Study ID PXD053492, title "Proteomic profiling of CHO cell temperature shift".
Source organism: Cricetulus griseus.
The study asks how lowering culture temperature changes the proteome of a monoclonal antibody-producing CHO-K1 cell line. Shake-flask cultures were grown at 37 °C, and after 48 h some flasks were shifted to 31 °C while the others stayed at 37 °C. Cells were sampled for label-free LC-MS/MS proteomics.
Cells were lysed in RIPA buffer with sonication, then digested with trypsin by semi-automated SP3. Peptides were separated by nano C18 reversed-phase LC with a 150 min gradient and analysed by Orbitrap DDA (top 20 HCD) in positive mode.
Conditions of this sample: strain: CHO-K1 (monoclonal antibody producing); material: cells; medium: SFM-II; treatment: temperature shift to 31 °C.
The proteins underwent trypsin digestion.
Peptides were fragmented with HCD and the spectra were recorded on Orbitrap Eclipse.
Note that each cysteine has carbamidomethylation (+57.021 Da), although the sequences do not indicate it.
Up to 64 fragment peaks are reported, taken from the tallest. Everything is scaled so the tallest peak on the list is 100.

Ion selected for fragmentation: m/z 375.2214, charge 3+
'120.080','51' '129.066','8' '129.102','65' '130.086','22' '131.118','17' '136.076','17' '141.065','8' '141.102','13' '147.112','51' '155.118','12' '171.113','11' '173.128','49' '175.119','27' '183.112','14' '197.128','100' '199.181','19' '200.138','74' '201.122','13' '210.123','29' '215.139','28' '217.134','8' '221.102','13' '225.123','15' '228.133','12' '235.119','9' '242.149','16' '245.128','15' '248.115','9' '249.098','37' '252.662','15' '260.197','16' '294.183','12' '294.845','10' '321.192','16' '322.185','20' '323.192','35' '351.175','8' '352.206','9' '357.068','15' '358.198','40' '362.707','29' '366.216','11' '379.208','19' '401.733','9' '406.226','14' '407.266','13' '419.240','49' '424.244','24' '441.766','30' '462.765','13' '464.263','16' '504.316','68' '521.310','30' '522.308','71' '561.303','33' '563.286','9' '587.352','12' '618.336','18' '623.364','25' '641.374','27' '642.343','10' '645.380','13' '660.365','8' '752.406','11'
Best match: QLLQHPFIK (very high, 99%)
PTMs: none; Error: -11.2 ppm; Termini: one end was not made by the enzyme
Annotation:
504.316  y4+
129.102  y1-H2O+
147.112  y1+
120.080  imm F
441.766  y7++
641.374  y5+
130.086  y1-NH3+
379.208  internal LQH
242.149  b2+
321.192  y5++
260.197  y2+
252.662  y4++
225.123  b2-NH3+
407.266  y3+
752.406  y6-NH3+
294.845  y7+++